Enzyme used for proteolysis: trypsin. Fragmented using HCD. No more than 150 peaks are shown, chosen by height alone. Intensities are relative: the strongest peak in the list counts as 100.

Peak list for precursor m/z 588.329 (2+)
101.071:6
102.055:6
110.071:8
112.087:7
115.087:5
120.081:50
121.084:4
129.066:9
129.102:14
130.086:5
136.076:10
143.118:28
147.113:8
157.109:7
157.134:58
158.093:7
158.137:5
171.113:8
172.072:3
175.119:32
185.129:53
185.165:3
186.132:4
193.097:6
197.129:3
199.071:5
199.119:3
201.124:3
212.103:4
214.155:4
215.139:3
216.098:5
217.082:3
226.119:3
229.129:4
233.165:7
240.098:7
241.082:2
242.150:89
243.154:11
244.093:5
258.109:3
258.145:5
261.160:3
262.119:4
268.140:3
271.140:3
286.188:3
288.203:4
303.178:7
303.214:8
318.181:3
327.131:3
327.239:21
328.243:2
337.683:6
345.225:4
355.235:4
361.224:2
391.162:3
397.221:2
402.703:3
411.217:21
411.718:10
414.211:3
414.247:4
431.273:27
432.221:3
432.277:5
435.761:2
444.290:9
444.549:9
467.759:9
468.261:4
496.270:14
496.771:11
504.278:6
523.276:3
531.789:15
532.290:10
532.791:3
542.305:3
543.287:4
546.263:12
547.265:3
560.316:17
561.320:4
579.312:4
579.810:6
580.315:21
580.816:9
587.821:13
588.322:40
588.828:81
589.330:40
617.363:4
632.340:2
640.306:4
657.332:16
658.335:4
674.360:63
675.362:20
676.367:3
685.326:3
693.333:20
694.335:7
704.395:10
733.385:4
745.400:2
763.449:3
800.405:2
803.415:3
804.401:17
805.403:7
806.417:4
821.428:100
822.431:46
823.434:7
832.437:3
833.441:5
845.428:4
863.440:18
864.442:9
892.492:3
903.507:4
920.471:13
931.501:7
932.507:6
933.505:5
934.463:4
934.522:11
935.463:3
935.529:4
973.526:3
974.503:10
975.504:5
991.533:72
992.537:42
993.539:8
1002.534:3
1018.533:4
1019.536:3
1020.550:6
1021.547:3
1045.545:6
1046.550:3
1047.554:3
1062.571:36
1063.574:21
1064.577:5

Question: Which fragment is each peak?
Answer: 147.113 y1, 303.214 y2, 431.273 y3, 560.316 y4, 674.360 y5, 337.683 y5^2, 821.428 y6, 411.217 y6^2, 467.759 y7^2, 991.533 y8, 496.270 y8^2, 1062.571 y9, 531.789 y9^2, 185.129 b2, 242.150 b3, 355.235 b4, 129.102 y1-H2O, 130.086 y1-NH3, 286.188 y2-NH3, 414.247 y3-NH3, 542.305 y4-H2O, 543.287 y4-NH3, 657.332 y5-NH3, 803.415 y6-H2O, 804.401 y6-NH3, 402.703 y6-NH3^2, 973.526 y8-H2O, 974.503 y8-NH3, 1045.545 y9-NH3, 523.276 y9-NH3^2, 157.134 a2, 214.155 a3, 327.239 a4, 129.066 AG internal, 143.118 GL-CO internal, 171.113 GL internal, 216.098 NE-CO internal, 233.165 LF-CO internal, 240.098 EQ-H2O internal, 244.093 NE internal, 258.109 EQ internal, 261.160 LF internal, 262.119 FN internal, 318.181 GLF internal, 391.162 FNE internal, 414.211 EQR internal, 432.221 GLFN internal, 101.071 imm(Q), 102.055 imm(E), 112.087 imm(R-NH3), 120.081 imm(F), 121.084 imm(F) 13C, 158.137 a2 13C, 186.132 b2 13C, 243.154 b3 13C, 328.243 a4 13C, 411.718 y6^2 13C, 432.277 y3 13C, 468.261 y7^2 13C, 496.771 y8^2 13C, 532.290 y9^2 13C, 532.791 y9^2 13C2, 561.320 y4 13C, 658.335 y5-NH3 13C, 675.362 y5 13C, 676.367 y5 13C2, 805.403 y6-NH3 13C, 822.431 y6 13C, 823.434 y6 13C2, 975.504 y8-NH3 13C, 992.537 y8 13C, 993.539 y8 13C2, 1046.550 y9-NH3 13C, 1047.554 y9-NH3 13C2, 1063.574 y9 13C, 1064.577 y9 13C2

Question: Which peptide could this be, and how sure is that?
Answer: LAGLFNEQRK (0.99)

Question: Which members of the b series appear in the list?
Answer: b2, b3 and b4.

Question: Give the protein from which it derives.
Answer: Hypoxia up-regulated protein 1 (HYOU1, Q9Y4L1), residues 283 to 292.